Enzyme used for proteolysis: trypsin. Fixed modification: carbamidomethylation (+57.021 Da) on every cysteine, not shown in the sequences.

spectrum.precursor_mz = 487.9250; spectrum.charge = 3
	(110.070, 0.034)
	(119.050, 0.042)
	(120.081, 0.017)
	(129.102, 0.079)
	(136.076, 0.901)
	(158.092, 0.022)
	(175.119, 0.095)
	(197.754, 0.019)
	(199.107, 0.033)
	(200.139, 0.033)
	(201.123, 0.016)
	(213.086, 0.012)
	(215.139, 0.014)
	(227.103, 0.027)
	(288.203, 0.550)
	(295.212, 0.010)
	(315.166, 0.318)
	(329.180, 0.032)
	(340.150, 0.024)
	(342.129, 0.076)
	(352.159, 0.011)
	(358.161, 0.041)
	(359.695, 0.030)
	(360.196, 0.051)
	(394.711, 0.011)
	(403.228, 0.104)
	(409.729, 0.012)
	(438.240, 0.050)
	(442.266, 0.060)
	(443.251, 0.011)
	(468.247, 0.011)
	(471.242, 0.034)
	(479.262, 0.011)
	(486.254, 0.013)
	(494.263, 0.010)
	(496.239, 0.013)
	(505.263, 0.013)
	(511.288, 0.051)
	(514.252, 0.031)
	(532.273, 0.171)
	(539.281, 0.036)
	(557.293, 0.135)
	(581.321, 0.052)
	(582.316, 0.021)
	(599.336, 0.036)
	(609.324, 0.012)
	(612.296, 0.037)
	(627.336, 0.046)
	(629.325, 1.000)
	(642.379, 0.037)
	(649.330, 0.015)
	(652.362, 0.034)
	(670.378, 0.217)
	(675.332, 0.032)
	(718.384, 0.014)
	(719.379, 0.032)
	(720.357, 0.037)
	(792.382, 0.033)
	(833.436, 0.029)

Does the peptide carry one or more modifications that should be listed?
No, there is none to report.

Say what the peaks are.
mz,ion
136.076,imm(Y)
158.092,y(1)-NH3+
175.119,y(1)+
199.107,internal PE-CO
200.139,b(2)+
227.103,internal PE
288.203,y(2)+
315.166,y(5)++
329.180,b(3)+
340.150,internal ELD-H2O
342.129,internal PED
358.161,internal ELD
403.228,y(3)+
442.266,b(4)+
471.242,internal ELDL
486.254,internal KELD
505.263,internal LDLY
532.273,y(4)+
539.281,b(5)-H2O+
557.293,b(5)+
612.296,y(5)-NH3+
629.325,y(5)+
642.379,a(6)+
652.362,b(6)-H2O+
670.378,b(6)+
792.382,y(6)+
833.436,b(7)+

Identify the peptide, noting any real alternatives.
AKELDLYPEDLR
Probability correct: 99%

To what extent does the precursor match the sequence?
Compared with the calculated m/z (487.9243), the error amounts to +1.4 ppm.

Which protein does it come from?
Glutathione S-transferase omega-like 2 (SMACR_01776, A0A8S9A670), residues 248 to 259.

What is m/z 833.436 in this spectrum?
The ion b(7)+ accounts for m/z 833.436: the first 7 residues (AKELDLY), charge 1+.

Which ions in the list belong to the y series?
y1, y2, y3, y4, y5 and y6.